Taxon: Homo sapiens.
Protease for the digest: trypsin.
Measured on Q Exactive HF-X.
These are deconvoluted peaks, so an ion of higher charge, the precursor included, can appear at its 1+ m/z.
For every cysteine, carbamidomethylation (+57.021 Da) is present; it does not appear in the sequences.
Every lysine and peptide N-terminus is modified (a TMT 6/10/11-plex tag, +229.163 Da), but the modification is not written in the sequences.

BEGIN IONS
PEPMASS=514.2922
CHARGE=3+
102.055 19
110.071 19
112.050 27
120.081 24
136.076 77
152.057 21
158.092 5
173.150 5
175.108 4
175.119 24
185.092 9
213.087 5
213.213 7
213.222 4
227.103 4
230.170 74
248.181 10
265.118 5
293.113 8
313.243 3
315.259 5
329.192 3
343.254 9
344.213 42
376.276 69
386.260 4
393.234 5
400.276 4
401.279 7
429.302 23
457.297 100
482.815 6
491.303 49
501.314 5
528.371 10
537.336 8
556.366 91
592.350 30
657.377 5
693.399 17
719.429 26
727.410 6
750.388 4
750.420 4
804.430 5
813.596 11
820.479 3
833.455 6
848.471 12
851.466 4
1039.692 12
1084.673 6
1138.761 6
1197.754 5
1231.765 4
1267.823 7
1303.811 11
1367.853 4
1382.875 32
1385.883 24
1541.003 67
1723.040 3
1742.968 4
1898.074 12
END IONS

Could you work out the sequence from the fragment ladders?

The neutral mass calculated from the precursor m/z 514.2922 and charge 3+ is 1539.855 Da.

In the y series, reading runs from the C-terminus and begins at water plus a proton (19.018):
y1 376.276: +357.258 = K(+229.16)
y2 491.303: +115.027 = D
y3 592.350: +101.047 = T
y4 693.399: +101.049 = T
The gap from the last y ion to the whole peptide (MH+) is 847.46, which corresponds to a stretch that the mass alone does not identify

b ladder (N-terminus first), start = proton (1.007):
b1 344.213: +343.206 = N with the terminal +229.16
b2 457.297: +113.084 = L/I
b3 556.366: +99.069 = V
b4 719.429: +163.063 = Y
b5 848.471: +129.042 = E

The matched sequence, NLVYETTDK, has a theoretical mass of 1539.855 Da. Note that the steps do not separate L from I.

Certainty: 0.99
Fragment matches: 102.055 = imm. E | 136.076 = imm. Y | 230.170 = whole tag | 265.118 = YE-CO internal | 293.113 = YE internal | 344.213 = b1 | 376.276 = y1 | 429.302 = a2 | 457.297 = b2 | 491.303 = y2 | 528.371 = a3 | 556.366 = b3 | 592.350 = y3 | 693.399 = y4 | 719.429 = b4 | 804.430 = y5-H2O | 820.479 = a5 | 848.471 = b5